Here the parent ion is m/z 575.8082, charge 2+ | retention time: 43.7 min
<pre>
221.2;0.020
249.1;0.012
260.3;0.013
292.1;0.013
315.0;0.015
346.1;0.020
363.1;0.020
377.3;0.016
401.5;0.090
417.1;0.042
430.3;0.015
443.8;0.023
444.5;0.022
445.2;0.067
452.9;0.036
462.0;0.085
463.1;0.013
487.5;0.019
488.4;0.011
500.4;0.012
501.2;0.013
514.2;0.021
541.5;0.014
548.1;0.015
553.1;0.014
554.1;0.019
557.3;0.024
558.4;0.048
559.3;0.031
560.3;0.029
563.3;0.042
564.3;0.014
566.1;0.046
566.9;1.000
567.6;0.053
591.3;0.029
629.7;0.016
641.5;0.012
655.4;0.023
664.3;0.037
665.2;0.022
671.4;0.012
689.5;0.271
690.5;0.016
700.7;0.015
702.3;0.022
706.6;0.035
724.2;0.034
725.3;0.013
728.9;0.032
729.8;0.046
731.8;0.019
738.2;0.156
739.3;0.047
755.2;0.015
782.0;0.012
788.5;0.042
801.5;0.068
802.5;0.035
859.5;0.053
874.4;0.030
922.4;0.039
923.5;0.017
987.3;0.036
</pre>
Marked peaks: 689.5 y6; 788.5 y7; 859.5 y8; 363.1 b3; 664.3 b6; 557.3 y5-17; 346.1 b3-17; 445.2 b4-17; 874.4 b8-17; 566.9 precursor-18(2+); 690.5 y6 iso1
Possible identities:
  QYAVDSNLLK (prob. 99%)
Modified residues: none
Calculated mass: 1149.6030 Da
Error: -1.0 ppm
Share of listed intensity explained: 50%
Cleavages seen: 4 of 9
Observed mass: 1149.602 Da
Residues the ladder does not order: Q1-Y2, D5-S6, N7-K10

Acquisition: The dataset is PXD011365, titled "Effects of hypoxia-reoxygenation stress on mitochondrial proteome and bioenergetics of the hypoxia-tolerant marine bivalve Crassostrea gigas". Species: Magallana gigas. Experimental condition: material: gill mitochondria. Cleaved with trypsin. These are CID spectra. Fragment tolerance: 0.5 m/z.